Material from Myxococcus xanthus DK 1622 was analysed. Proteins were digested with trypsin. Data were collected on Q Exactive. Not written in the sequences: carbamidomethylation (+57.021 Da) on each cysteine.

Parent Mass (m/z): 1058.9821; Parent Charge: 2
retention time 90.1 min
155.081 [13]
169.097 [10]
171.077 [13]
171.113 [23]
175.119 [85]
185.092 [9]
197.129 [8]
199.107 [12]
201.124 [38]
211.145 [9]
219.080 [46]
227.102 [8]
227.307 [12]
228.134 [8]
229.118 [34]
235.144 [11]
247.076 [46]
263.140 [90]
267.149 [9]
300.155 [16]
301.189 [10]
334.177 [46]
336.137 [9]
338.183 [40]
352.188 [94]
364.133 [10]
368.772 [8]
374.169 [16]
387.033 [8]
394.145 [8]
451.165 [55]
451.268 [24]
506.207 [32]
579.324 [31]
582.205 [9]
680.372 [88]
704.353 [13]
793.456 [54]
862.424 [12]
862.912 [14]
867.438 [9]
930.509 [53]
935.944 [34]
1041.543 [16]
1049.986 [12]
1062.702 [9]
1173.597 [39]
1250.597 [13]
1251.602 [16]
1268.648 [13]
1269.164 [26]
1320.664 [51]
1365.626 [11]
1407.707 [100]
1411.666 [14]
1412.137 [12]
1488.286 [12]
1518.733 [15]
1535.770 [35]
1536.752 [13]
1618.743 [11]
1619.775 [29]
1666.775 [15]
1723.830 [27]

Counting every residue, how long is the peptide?
17 amino acid residues.

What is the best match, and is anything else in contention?
DMFGMQSFDQHLTQLYR
P(correct): 0.99

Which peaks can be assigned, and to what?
{"y11": 1407.707, "y5": 680.372, "y1": 175.119, "b4": 451.165, "y6": 793.456, "y7": 930.509, "y10": 1320.664, "a2": 219.080, "b2": 247.076, "y2": 338.183, "y9": 1173.597, "y12": 1535.770, "y15^2": 935.944, "y4": 579.324, "y14": 1723.830, "y3": 451.268, "y8-17": 1041.543, "y13": 1666.775, "y12-17": 1518.733, "y11^2": 704.353, "y14^2": 862.424, "prec-18^2": 1049.986, "MFG internal": 336.137, "b5": 582.205, "b3": 394.145}

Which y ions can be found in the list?
y1, y2, y3, y4, y5, y6, y7, y9, y10, y11, y12, y13, y14 and y15.